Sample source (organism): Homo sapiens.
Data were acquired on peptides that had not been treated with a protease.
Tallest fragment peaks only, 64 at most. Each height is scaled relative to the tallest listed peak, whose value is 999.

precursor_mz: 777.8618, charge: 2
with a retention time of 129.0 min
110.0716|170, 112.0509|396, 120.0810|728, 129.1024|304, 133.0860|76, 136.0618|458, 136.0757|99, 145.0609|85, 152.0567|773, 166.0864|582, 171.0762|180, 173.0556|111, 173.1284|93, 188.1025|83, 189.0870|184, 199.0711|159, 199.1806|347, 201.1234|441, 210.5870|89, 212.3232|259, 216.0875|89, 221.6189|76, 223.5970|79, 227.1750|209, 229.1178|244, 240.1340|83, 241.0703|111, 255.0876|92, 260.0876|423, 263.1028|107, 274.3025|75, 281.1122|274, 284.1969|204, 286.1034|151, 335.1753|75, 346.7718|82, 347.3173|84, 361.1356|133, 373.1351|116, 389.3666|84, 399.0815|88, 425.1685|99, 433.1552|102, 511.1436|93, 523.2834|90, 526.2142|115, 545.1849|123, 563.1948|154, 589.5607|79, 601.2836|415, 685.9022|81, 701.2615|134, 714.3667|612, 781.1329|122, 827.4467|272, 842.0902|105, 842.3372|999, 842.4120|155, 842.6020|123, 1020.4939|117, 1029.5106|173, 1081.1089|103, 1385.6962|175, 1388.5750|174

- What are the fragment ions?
  - y1, 166.0864
- y2, 281.1122
- y4, 425.1685
- y5, 526.2142
- b2, 229.1178
- b5, 601.2836
- b6, 714.3667
- b7, 827.4467
- b9, 1029.5106
- y2-H2O, 263.1028
- a2, 201.1234
- int(SGD), 260.0876
- int(DTSG), 361.1356
- imm(F), 120.0810

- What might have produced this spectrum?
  {"DLEKDIISDTSGDF": "99%"}

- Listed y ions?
  y1, y2, y4 and y5.

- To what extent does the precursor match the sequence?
  The calculated value is m/z 777.8621, and the resulting error is -0.4 ppm.

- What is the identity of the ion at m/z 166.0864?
  The ion at m/z 166.0864 is y1, corresponding to the last residue (F), charge 1+.